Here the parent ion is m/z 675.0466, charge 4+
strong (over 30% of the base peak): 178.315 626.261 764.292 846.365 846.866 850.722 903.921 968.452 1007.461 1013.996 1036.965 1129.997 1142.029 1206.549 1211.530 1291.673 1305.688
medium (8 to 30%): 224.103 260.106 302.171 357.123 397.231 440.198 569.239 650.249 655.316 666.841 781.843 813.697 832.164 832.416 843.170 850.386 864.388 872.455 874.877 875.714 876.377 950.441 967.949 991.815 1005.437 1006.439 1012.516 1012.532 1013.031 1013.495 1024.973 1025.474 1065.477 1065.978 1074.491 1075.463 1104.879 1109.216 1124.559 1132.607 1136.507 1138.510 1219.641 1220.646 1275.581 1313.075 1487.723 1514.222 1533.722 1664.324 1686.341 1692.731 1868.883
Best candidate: VC[+57.0215]YEGQPVGEFIHC[+57.0215]LQNHPEHM[+15.9949]
ID confidence: 99%
Alternatives: n/a
Modified residues: carbamidomethylation on C2, carbamidomethylation on C14 and oxidation on M22
Precursor error: +0.1 ppm
Cleavages seen: 15 of 21
Source protein: Glycerol-3-phosphate dehydrogenase [NAD(+)], cytoplasmic (GPD1, P21695)
Position in protein: 328-349
Measured neutral mass: 2696.157 Da
Residues the ladder does not order: V1-C2, Q6-V8, F11-H13, H18-P19
Ion assignments:
- 260.106: b2
- 440.198: c3
- 569.239: c4
- 626.261: c5
- 650.249: z5
- 764.292: z6
- 781.843: z12^2
- 846.365: z13^2
- 846.866: z13^2 iso1
- 850.386: c21^3
- 850.722: c21^3 iso1
- 874.877: z14^2
- 903.921: c15^2
- 950.441: c8
- 967.949: c16^2
- 968.452: c16^2 iso1
- 1005.437: z8
- 1006.439: z8+H
- 1007.461: c9
- 1024.973: c17^2
- 1025.474: c17^2 iso1
- 1036.965: z17^2
- 1065.477: z18^2
- 1065.978: z18^2 iso1
- 1129.997: z19^2
- 1136.507: c10
- 1142.029: c19^2
- 1206.549: c20^2
- 1211.530: z20^2
- 1533.722: c13
- 1692.731: z13+H

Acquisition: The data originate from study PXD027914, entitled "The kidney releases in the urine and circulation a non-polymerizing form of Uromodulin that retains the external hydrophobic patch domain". Derived from Homo sapiens. The peptides come from proteins digested with trypsin. Which fragmentation method? EThcD.